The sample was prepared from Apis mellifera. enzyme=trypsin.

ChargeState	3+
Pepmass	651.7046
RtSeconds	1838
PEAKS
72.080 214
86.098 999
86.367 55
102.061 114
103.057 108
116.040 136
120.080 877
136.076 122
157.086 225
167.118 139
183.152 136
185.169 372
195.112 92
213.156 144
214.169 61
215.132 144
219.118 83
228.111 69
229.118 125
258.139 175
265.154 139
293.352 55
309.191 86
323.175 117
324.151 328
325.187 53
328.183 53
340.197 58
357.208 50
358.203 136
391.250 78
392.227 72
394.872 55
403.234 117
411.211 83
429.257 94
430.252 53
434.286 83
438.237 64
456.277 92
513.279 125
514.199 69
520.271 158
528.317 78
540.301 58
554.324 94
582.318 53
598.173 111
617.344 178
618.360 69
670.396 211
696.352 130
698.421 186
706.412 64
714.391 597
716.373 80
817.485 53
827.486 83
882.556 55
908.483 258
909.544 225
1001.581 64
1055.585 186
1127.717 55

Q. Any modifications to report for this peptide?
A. No, none.

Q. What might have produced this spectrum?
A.
* VIDKIEPLFALPPELMK | 0.99

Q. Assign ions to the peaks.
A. 86.098 imm L/I; 120.080 imm F; 714.391 y6; 185.169 a2; 72.080 imm V; 698.421 b6; 1055.585 b9; 617.344 y5; 520.271 y4; 213.156 b2; 167.118 internal PP-CO; 696.352 y6-H2O; 229.118 internal ID; 429.257 internal PLFA; 195.112 internal PP; 456.277 b4; 219.118 internal FA; 827.486 y7; 391.250 y3; 528.317 b9²⁺; 328.183 b3

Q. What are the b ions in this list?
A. b2, b3, b4, b6 and b9.